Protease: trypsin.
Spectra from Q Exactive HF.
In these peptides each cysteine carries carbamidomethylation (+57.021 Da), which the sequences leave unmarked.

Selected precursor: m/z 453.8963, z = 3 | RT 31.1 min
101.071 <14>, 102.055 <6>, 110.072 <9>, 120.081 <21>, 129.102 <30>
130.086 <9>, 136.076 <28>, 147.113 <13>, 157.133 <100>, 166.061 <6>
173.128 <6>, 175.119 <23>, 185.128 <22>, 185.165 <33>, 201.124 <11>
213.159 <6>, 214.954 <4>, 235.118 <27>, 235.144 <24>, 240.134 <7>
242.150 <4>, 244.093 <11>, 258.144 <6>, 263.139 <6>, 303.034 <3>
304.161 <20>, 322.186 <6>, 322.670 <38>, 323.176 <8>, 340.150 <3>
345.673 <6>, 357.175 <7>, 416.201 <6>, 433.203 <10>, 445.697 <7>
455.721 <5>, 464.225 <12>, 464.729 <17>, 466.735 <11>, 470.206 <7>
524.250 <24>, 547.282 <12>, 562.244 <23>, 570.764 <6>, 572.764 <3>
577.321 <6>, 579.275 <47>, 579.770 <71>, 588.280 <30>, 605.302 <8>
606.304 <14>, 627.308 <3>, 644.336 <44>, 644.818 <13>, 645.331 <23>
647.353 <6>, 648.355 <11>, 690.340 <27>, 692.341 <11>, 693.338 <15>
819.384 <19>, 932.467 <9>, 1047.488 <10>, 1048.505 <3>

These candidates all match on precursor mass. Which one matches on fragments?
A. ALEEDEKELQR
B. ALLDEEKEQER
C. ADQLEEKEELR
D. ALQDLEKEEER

Choose D, ALQDLEKEEER. Series b and y, matched ions: 4 for A, 6 for B, 4 for C and 14 for D.

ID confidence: 0.99
Labelled peaks: {"101.071": "Imm-Q", "102.055": "Imm-E", "157.133": "a2+", "175.119": "y1+", "185.128": "b2+", "240.134": "internal-EK-H2O", "242.150": "internal-LQ", "244.093": "internal-QD", "258.144": "internal-EK", "304.161": "y2+", "345.673": "y5++", "357.175": "internal-LQD", "433.203": "y3+", "466.735": "y7++", "524.250": "y8++", "562.244": "y4+", "579.275": "y9-H2O++", "579.770": "y9-NH3++", "588.280": "y9++", "644.818": "y10++", "690.340": "y5+", "819.384": "y6+", "932.467": "y7+", "1047.488": "y8+"}